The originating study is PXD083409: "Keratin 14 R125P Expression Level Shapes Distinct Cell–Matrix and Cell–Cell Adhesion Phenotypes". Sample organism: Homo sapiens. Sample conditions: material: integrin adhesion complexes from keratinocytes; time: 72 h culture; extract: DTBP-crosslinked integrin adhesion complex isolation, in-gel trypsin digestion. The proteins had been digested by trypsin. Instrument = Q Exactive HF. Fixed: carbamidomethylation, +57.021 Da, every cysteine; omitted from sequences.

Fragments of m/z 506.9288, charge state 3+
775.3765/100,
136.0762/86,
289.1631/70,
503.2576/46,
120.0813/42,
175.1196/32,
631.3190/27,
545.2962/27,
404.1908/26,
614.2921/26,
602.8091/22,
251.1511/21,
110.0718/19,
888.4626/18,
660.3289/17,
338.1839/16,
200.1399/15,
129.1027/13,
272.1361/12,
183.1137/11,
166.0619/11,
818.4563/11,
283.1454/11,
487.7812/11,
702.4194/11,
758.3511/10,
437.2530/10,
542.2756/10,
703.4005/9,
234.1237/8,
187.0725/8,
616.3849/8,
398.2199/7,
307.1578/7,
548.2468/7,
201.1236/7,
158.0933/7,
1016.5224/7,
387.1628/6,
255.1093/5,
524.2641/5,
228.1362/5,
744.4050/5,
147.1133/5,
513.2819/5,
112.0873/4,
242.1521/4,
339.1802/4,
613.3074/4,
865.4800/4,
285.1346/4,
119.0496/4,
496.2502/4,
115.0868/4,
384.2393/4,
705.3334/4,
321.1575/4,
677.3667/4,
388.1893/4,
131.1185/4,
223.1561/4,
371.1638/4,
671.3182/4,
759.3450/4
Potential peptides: {"NLREFDLQVDNR": 0.99}
Molecular formula: C64H103N21O22
Monoisotopic mass: 1517.7587 Da
Mass error: +3.9 ppm
Cleavages seen: 9 of 11
Neutral mass: 1517.765 Da
Peak identities:
775.3765	b6
289.1631	y2
503.2576	y4
120.0813	immonium F
175.1196	y1
631.3190	y5
404.1908	y3
614.2921	y5-NH3
888.4626	b7
200.1399	a2
272.1361	y2-NH3
758.3511	b6-NH3
307.1578	y5-H2O 2+
548.2468	int. REFD
158.0933	y1-NH3
1016.5224	b8
387.1628	y3-NH3
228.1362	b2
744.4050	y6
513.2819	b4
112.0873	immonium R-NH3
242.1521	int. LQ
613.3074	y5-H2O
496.2502	b4-NH3
384.2393	b3
388.1893	b6 2+